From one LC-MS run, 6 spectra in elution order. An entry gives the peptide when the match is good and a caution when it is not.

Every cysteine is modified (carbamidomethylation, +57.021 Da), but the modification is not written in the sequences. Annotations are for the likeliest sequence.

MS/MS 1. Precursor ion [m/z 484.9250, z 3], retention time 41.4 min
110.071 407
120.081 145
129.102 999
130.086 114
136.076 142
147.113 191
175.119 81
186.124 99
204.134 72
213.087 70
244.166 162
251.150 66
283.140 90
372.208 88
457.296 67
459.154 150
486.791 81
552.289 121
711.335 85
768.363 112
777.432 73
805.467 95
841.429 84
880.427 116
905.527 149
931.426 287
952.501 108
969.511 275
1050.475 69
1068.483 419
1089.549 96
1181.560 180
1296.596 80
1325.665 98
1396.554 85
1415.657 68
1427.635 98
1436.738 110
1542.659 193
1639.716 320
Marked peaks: 147.113 y1 +K; 129.102 y1-H2O; 130.086 y1-NH3; 120.081 immonium F
First choice: KTEEFLDKSEVK - low
Observed mass: 1451.753 Da
Apparently also in the isolation window: DGKPDMDIHYTDHGNPK, 4+, precursor 485.72. Ions: 244.166 y2; 552.289 y5; 768.363 y7; 931.426 y8; 1068.483 y9; 1296.596 y11; 1427.635 y12; 1542.659 y13; 1639.716 y14

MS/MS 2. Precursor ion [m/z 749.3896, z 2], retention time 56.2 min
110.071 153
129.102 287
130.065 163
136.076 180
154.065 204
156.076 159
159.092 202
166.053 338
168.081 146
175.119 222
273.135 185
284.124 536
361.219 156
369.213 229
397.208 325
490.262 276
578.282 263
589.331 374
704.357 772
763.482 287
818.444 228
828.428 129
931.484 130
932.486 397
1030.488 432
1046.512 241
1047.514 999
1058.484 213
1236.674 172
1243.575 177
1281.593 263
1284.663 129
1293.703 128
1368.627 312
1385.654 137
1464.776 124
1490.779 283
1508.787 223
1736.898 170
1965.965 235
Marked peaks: 156.076 y1 +H; 490.262 y8-H2O(2+); 110.071 immonium H; 159.092 immonium W
First choice: KVGSEVQVIDWTH - low
Observed mass: 1496.765 Da

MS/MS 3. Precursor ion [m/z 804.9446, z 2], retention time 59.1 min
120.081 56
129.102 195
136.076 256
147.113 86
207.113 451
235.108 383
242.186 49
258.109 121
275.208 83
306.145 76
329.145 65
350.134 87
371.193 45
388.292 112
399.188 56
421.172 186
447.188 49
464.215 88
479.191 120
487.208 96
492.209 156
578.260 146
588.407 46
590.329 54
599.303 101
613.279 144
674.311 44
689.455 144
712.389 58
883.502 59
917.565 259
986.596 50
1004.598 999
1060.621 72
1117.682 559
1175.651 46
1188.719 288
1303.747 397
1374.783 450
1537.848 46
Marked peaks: no assignments
First choice: no confident match
Observed mass: 1607.875 Da

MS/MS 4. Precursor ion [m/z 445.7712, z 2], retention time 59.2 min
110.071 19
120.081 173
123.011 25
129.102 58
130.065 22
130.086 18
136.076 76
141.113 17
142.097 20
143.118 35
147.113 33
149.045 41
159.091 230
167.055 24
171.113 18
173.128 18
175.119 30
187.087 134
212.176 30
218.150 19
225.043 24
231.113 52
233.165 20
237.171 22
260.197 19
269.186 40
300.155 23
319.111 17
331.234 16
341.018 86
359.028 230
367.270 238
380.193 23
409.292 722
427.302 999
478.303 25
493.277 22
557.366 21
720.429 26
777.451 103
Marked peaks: 147.113 y1 +K; 218.150 y2 +A; 331.234 y3 +L; 478.303 y4 +F; 720.429 y6 +EI; 777.451 y7 +G; 171.113 b2 +IG; 300.155 b3 +E; 129.102 y1-H2O; 130.086 y1-NH3; 143.118 a2; 120.081 immonium F
First choice: IGEIFLAK - fairly high
Intensity explained: 15% | Backbone bonds with an ion: 7 of 7 | Observed mass: 889.528 Da

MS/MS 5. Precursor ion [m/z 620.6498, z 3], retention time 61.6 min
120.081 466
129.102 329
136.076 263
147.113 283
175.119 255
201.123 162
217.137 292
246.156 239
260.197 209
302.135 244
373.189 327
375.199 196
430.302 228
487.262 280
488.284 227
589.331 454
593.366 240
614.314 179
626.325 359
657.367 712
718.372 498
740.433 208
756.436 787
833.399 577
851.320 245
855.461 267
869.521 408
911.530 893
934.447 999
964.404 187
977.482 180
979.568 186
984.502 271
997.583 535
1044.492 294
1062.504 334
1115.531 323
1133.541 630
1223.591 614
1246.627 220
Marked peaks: 175.119 y1 +R; 246.156 y2 +A; 375.199 y3 +E; 488.284 y4 +L; 589.331 y5 +T; 718.372 y6 +E; 833.399 y7 +D; 934.447 y8 +T; 1062.504 y9 +Q; 1133.541 y10 +A; 1246.627 y11 +I; 614.314 b7; 1044.492 y9-H2O; 1115.531 y10-H2O; 302.135 int. TEA
First choice: GGVTEAVIAQTDETLEAR - high
Intensity explained: 39% | Backbone bonds with an ion: 11 of 17 | Observed mass: 1858.928 Da

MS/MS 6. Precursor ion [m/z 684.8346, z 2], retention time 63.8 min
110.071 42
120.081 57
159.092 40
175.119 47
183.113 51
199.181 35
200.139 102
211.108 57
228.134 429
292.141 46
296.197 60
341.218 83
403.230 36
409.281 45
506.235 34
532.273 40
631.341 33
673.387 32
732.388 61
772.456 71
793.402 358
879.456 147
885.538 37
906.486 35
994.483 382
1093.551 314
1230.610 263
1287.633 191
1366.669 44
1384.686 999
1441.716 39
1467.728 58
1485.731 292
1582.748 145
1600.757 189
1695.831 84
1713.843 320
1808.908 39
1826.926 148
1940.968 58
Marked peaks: 175.119 y1 +R; 793.402 y6; 906.486 y7 +I; 120.081 immonium F
First choice: EADFIPCVVYR - fairly high
Intensity explained: 9% | Backbone bonds with an ion: 3 of 10 | Observed mass: 1367.655 Da
Apparently also in the isolation window: INIIDTPGHVDFTVEVER, 3+, precursor 685.36. Ions: 228.134 b2; 341.218 b3; 403.230 y3; 532.273 y4; 631.341 y5; 732.388 y6; 879.456 y7; 994.483 y8; 1093.551 y9; 1230.610 y10; 1287.633 y11; 1384.686 y12; 1485.731 y13; 1600.757 y14; 1713.843 y15; 1826.926 y16; 1940.968 y17

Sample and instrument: The enzyme used for digestion was trypsin. Source instrument: Orbitrap Exploris 480.